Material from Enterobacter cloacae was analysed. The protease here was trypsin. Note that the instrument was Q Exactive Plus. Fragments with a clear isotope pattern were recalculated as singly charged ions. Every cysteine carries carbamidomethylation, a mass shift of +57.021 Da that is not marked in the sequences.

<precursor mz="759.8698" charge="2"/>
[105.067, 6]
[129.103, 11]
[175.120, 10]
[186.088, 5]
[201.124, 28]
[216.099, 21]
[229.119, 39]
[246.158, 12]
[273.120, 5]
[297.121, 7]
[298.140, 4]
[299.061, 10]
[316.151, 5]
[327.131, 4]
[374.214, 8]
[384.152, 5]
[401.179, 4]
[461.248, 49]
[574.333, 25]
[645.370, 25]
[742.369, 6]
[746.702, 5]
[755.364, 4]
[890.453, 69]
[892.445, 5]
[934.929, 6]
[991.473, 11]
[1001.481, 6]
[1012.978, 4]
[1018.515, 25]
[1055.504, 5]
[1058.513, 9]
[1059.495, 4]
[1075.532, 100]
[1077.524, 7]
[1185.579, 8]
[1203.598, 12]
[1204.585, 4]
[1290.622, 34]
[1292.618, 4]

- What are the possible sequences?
    VESQGQMNALSQAR: near certain

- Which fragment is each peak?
  175.120,y1+
186.088,int(QG)
201.124,a2+
216.099,int(SQ)
229.119,b2+
246.158,y2+
273.120,int(SQG)
298.140,b3-H2O+
316.151,b3+
374.214,y3+
401.179,int(SQGQ)
461.248,y4+
574.333,y5+
645.370,y6+
890.453,y8+
1001.481,y9-NH3+
1018.515,y9+
1075.532,y10+
1185.579,y11-H2O+
1203.598,y11+
1290.622,y12+

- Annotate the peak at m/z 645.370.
  The signal at m/z 645.370 corresponds to y6+, namely the last 6 residues (ALSQAR), charge 1+.

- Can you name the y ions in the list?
  y1, y2, y3, y4, y5, y6, y8, y9, y10, y11 and y12.

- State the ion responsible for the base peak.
  The ion observed at m/z 1075.532 is y10+. It represents the last 10 residues (GQMNALSQAR), charge 1+.